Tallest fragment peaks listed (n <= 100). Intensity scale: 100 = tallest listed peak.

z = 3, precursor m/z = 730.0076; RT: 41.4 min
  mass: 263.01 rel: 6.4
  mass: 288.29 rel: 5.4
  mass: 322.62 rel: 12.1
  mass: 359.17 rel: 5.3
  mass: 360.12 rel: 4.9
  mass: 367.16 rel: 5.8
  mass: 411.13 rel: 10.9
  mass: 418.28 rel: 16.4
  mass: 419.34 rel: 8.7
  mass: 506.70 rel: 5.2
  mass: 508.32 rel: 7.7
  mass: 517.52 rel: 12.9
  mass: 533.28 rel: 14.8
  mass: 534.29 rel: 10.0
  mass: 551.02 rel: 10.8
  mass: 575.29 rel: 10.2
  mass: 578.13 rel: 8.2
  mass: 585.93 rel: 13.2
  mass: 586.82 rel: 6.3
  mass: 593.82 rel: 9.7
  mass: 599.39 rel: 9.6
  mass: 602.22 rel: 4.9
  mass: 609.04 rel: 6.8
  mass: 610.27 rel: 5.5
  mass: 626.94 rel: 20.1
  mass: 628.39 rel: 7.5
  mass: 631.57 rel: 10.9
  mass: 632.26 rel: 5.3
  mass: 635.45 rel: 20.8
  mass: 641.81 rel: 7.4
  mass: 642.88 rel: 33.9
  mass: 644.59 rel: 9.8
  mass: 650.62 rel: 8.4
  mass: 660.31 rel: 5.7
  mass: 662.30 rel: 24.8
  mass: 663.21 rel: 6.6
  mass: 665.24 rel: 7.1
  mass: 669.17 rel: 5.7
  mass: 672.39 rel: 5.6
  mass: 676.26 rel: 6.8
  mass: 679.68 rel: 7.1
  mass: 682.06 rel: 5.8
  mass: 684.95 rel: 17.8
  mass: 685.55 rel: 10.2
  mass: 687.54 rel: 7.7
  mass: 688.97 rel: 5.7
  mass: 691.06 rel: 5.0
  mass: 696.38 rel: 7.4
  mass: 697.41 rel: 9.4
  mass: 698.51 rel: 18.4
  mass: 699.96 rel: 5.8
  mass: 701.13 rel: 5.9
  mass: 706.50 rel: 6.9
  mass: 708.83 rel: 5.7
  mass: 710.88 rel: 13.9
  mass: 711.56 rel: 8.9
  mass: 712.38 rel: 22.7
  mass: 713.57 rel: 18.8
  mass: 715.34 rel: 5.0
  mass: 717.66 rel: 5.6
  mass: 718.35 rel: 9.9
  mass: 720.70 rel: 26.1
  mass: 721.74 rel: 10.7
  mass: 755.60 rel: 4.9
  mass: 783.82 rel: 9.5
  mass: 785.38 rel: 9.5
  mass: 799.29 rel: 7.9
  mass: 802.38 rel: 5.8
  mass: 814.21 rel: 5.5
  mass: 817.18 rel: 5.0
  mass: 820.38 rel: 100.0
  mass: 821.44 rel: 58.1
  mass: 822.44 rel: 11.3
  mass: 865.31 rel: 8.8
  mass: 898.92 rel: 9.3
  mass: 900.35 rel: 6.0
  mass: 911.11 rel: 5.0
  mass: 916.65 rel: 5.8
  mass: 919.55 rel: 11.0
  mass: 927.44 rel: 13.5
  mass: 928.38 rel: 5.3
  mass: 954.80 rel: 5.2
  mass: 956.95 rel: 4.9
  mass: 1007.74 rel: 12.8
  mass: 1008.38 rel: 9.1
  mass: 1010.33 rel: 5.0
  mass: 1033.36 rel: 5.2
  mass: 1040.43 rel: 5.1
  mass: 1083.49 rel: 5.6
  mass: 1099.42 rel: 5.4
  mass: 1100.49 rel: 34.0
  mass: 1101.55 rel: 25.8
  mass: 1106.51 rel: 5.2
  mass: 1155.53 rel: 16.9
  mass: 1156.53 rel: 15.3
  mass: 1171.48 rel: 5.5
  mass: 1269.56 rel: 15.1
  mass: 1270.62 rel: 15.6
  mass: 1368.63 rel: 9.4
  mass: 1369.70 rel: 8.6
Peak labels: y6++ at 367.16, y3+ at 418.28, y9++ at 517.52, y4+ at 533.28, b9++ at 578.13, y11++ at 631.57, b10++ at 635.45, y16+++ at 642.88, y5+ at 662.30, y5+ iso1 at 663.21, b11++ at 684.95, y12++ at 688.97, y6-H2O+ at 715.34, y7-H2O+ at 802.38, y7+ at 820.38, y7+ iso1 at 821.44, y15++ at 898.92, y8+ at 919.55, b7+ at 927.44, b7+ iso1 at 928.38, b17++ at 1007.74, b8+ at 1040.43, b9+ at 1155.53, b9+ iso1 at 1156.53, b10+ at 1269.56, b11+ at 1368.63, b11+ iso1 at 1369.70
Proposed peptides:
- FDEYRTDLDNVSAEDKDR 0.99
Chemical formula: C91H138N26O37
Calculated mass: 2186.9716 Da
Backbone bonds with an ion: 13 of 17
Neutral mass: 2187.001 Da
Order not fixed by the main ion series: F1-D2, Y4-T6, K16-D17

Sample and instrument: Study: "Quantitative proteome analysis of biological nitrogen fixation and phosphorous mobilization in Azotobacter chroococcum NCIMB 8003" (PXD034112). Sample details: organism: Azotobacter chroococcum; strain: NCIMB 8003; material: cells. Protease used: trypsin. MS instrument: Orbitrap Fusion | fragmentation: CID. The fragment scans are low resolution (about ±0.5 m/z).